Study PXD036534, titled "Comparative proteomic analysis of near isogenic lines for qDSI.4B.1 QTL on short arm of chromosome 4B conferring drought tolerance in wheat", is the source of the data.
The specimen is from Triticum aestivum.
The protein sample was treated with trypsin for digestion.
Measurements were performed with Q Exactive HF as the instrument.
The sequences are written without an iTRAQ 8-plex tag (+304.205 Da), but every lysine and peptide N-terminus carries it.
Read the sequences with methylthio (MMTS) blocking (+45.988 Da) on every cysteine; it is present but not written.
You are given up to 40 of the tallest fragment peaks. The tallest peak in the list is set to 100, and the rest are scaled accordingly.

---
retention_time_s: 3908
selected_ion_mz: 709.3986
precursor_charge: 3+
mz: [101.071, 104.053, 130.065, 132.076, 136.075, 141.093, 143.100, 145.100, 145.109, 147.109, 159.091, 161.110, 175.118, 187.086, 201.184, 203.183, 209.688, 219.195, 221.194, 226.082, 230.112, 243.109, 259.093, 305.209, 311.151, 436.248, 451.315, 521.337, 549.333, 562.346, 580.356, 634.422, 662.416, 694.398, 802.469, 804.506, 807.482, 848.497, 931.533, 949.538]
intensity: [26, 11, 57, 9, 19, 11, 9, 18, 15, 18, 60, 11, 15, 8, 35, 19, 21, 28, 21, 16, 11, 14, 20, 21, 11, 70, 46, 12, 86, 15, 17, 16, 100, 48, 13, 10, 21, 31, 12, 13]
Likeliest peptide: MLIWTQNQLNEK
Confidence in the match: 0.99
Modified residues: only the fixed ones
Molecular formula: C81[13C]14H156N24[15N]2O26S
Observed mass: 2125.174 Da
Residues the ladder does not order: Q6-Q8
Peaks accounted for: 451.315 -> y1; 580.356 -> y2; 694.398 -> y3; 807.482 -> y4; 436.248 -> b1; 549.333 -> b2; 662.416 -> b3; 848.497 -> b4; 949.538 -> b5; 562.346 -> y2-H2O; 931.533 -> b5-H2O; 521.337 -> a2; 634.422 -> a3; 230.112 -> int. TQ; 243.109 -> int. QN; 101.071 -> imm(Q); 104.053 -> imm(M); 159.091 -> imm(W); 305.209 -> cleaved tag